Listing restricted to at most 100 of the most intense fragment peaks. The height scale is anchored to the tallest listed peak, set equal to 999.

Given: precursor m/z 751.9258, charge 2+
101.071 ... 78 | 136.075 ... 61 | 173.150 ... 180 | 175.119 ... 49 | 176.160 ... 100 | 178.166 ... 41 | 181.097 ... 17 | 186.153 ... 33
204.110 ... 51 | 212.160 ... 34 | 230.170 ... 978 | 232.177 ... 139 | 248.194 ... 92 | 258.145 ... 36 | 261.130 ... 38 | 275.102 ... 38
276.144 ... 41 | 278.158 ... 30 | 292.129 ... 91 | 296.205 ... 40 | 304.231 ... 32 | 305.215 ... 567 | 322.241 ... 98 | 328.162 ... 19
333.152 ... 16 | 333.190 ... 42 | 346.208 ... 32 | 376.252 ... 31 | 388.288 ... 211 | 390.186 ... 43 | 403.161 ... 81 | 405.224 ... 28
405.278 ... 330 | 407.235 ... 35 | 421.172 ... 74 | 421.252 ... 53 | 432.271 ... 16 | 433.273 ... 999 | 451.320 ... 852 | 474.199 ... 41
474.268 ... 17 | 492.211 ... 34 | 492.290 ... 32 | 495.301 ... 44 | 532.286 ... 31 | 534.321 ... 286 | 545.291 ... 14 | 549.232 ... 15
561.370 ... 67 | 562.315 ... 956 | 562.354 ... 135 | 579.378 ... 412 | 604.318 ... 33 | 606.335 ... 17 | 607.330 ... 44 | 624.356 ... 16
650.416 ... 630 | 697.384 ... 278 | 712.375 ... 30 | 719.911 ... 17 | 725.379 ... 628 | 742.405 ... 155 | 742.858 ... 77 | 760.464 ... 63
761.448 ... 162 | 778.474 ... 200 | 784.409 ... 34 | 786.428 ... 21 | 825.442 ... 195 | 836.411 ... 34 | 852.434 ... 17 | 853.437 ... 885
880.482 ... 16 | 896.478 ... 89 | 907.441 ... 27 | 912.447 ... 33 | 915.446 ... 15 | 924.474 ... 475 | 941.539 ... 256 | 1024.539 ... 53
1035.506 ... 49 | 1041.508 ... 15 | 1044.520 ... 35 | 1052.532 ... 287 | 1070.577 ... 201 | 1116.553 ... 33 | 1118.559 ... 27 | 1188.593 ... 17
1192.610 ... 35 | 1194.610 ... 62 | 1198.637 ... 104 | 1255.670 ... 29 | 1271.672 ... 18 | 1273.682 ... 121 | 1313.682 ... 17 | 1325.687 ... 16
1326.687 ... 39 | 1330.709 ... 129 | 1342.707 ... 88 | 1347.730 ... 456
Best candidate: (+304.21)-QEYQAQK(+304.21)
Posterior probability: 99%
Runners-up: nothing close
Elemental formula: C54[13C]14H109N13[15N]4O20
Precursor error: -1.0 ppm
Bonds covered: 6 of 6
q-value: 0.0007
Protein match: Small ribosomal subunit protein mS27 (MRPS27, Q92552)
Location: 402-408
Protein's organism: Homo sapiens
Measured neutral mass: 1501.837 Da
Residues whose order the peaks leave open: none
Peaks accounted for: imm. Q 101.071; imm. Y 136.075; internal-YQ 292.129; intact tag 305.215; internal-QAQ 328.162; internal-EYQ-H2O 403.161; a1 405.278; internal-EYQ 421.172; b1 433.273; y1 451.320; internal-EYQA 492.211; a2 534.321; b2-NH3 545.291; y2-H2O 561.370; b2 562.315; y2-NH3 562.354; y2 579.378; y3 650.416; a3 697.384; b3 725.379; y4-H2O 760.464; y4-NH3 761.448; y4 778.474; a4 825.442; b4-NH3 836.411; b4 853.437; a5 896.478; b5-NH3 907.441; b5 924.474; y5 941.539; a6 1024.539; b6-NH3 1035.506; b6 1052.532; y6 1070.577

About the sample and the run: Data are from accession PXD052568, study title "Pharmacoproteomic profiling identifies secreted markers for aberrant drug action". In terms of species, the sample is from Homo sapiens. Recorded for this sample: strain: HepaRG. Enzyme: trypsin.